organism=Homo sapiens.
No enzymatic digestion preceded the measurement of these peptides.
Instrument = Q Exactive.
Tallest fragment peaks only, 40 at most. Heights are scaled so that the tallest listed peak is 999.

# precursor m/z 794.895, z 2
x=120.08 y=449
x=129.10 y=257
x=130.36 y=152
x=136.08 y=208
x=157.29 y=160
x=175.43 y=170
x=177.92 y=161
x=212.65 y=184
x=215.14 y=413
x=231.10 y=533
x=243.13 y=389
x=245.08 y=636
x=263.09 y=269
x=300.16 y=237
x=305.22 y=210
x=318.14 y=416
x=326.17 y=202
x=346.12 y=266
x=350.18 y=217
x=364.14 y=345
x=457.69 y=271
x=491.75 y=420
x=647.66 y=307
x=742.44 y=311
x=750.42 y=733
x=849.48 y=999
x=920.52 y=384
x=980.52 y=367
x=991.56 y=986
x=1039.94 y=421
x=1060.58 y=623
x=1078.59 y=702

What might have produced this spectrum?
1) LEGLSHLVAASFTED 99%

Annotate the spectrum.
ion	m/z
y2	263.09
y3	364.14
b2	243.13
b3	300.16
b7	750.42
b8	849.48
b9	920.52
b10	991.56
b11	1078.59
y2-H2O	245.08
y3-H2O	346.12
b11-H2O	1060.58
a2	215.14
int(TE)	231.10
F immonium	120.08

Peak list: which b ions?
b2, b3, b7, b8, b9, b10 and b11.